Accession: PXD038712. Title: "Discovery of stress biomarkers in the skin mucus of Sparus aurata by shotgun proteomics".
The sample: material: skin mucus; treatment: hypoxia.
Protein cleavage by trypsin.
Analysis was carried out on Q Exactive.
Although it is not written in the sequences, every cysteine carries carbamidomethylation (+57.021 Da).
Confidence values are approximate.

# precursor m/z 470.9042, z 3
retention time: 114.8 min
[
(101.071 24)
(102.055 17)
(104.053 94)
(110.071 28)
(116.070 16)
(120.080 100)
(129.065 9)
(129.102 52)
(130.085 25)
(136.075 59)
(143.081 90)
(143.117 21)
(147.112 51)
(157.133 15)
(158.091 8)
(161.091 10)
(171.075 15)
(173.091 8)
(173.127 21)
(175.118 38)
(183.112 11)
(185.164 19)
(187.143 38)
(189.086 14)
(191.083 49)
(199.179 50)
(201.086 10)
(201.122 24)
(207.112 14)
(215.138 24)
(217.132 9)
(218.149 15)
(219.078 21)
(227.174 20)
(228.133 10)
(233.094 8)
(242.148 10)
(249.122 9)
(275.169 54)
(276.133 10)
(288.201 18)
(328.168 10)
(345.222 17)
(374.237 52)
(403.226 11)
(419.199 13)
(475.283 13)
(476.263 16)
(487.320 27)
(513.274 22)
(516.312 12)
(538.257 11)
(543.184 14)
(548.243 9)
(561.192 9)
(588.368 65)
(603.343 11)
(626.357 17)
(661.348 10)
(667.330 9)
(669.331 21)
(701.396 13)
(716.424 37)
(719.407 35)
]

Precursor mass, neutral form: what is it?
1409.691 Da = 3 × (m/z − 1.00728).

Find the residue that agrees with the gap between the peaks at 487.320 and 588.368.
Observed 101.048, residue mass 101.048, matched to threonine (T).

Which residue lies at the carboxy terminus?
Lysine, symbol K.

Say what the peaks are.
y1 at 147.112, y2 at 218.149, y3 at 275.169, y4 at 374.237, y5 at 487.320, y6 at 588.368, y7 at 719.407, b2 at 219.078, y1-H2O at 129.102, y1-NH3 at 130.085, y2-NH3 at 201.122, y7-H2O at 701.396, b6-H2O at 561.192, a2 at 191.083, int VGA at 228.133, immonium M at 104.053

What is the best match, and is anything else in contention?
SMSTDGLMTLVGAK
ID confidence: almost certain, 99%
Not ruled out: none

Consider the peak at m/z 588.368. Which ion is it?
m/z: 588.368 | Ion: y6 | Description: the last 6 residues (TLVGAK), charge 1+

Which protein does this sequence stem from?
Citrate synthase (CS, A0A0B4KJH3), residues 454 to 467.

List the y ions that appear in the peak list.
y1, y2, y3, y4, y5, y6 and y7.

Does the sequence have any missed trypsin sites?
The peptide contains none.